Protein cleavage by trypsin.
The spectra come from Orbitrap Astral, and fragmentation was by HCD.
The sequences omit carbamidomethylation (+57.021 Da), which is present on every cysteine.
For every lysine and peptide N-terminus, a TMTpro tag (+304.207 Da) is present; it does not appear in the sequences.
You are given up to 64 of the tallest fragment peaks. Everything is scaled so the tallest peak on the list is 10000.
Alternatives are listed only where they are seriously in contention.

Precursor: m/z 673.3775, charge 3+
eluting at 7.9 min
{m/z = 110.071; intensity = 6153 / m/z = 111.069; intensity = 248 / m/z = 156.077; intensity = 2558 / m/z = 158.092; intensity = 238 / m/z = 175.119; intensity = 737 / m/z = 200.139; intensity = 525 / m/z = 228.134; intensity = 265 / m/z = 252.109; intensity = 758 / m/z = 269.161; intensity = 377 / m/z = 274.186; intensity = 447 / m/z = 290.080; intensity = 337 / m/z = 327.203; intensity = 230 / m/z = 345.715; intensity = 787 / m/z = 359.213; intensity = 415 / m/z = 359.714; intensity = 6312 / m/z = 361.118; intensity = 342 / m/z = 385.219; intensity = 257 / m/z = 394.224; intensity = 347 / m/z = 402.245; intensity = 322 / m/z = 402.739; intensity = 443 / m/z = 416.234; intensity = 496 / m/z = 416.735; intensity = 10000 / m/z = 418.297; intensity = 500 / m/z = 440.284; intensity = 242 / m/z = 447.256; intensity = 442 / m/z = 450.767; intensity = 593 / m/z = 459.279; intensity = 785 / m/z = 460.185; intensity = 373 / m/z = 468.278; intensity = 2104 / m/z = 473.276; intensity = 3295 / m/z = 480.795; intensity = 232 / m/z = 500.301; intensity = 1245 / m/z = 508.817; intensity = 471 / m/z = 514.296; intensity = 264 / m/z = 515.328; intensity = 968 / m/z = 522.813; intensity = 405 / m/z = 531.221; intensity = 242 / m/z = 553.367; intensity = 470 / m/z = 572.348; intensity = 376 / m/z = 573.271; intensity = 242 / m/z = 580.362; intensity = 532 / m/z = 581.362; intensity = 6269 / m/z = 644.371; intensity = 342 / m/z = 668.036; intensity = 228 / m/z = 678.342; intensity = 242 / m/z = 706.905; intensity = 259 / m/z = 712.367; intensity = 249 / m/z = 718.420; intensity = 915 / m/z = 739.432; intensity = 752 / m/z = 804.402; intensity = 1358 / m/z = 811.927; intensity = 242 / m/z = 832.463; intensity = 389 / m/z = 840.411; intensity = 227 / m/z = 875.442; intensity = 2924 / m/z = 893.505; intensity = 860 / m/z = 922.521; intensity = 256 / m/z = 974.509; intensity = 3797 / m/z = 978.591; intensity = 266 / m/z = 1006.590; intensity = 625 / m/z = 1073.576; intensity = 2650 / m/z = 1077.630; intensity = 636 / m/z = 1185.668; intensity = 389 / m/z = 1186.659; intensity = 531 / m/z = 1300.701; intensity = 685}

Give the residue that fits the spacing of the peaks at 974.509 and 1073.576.
Gap: 99.067 | Match: valine (V) | Residue mass: 99.068

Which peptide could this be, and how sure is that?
{"YIHNLVVACEIQVR": 0.99}

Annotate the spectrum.
imm H = 110.071; y1-NH3+ = 158.092; y1+ = 175.119; int NL-CO = 200.139; int NL = 228.134; int HN = 252.109; y2+ = 274.186; int CE = 290.080; int NLV = 327.203; b3++ = 359.714; int ACE = 361.118; y3-NH3+ = 385.219; y3+ = 402.245; b4++ = 416.735; a1+ = 440.284; int VACE = 460.185; b1+ = 468.278; b5++ = 473.276; b6-NH3++ = 514.296; y4+ = 515.328; b6++ = 522.813; int CEIQ = 531.221; a2+ = 553.367; b7++ = 572.348; b2+ = 581.362; y5+ = 644.371; b3+ = 718.420; y6+ = 804.402; b4+ = 832.463; y7+ = 875.442; y8+ = 974.509; y9+ = 1073.576; y10+ = 1186.659; y11+ = 1300.701